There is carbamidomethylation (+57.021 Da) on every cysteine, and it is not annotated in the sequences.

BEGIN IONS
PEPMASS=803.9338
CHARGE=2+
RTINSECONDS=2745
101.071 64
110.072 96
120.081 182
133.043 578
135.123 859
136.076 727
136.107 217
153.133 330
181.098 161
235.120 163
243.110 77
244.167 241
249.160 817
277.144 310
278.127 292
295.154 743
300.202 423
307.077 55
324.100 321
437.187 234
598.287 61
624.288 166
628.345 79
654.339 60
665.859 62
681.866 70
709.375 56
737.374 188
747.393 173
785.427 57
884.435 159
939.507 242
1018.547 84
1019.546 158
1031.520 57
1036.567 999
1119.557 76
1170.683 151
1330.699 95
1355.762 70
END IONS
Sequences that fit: {"IYCK(+6)PHFNQLFK(+6)": "very strong, 99%"}
PTMs: a heavy SILAC label on K4 and a heavy SILAC label on K12; Molecular formula: C64[13C]12H111N19O17S; Intensity explained: 81%; Backbone bonds with an ion: 7 of 11; From protein: LIM domain and actin-binding protein 1 (Lima1, Q9ERG0); Species: Mus musculus; Measured neutral mass: 1605.853 Da; Order not shown by the fragments: H6-L10
Peaks accounted for: 101.07 is Imm-Q, 110.07 is Imm-H, 120.08 is Imm-F, 133.04 is Imm-C(cam), 135.12 is y1-H2O, 136.08 is Imm-Y, 136.11 is y1-NH3, 153.13 is y1, 235.12 is internal PH, 243.11 is internal NQ, 249.16 is a2, 295.15 is internal CK(+6), 300.20 is y2, 324.10 is internal YC, 437.19 is b3, 624.29 is internal PHFNQ, 654.34 is b10^2, 665.86 is y10^2, 737.37 is internal PHFNQL, 747.39 is y11^2, 785.43 is y6-NH3, 939.51 is y7, 1019.55 is y8-NH3, 1036.57 is y8, 1170.68 is y9

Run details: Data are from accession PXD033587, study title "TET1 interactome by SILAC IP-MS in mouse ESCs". The origin of the sample is Mus musculus. Experimental condition: material: embryonic stem cells; silac mix: Tet1 FLAG IP (light) vs empty vector IP (heavy). Protease for the digest: trypsin. Mass spectrometer LTQ Orbitrap Velos, fragmentation HCD.